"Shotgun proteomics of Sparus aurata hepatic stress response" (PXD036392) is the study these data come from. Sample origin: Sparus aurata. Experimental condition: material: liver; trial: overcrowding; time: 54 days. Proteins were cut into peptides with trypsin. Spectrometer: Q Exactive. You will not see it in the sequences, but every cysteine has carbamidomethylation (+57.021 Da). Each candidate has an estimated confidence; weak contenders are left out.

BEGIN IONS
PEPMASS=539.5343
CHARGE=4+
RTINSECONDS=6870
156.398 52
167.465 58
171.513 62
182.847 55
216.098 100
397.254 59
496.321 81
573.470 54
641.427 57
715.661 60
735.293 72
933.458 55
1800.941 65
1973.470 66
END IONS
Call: SQVEIFHFVQDDTLVHLK - low, 60%
Precursor neutral mass: 2154.108 Da
Fragment annotation: {"b(2)": 216.098, "y(4)": 496.321, "y(3)": 397.254}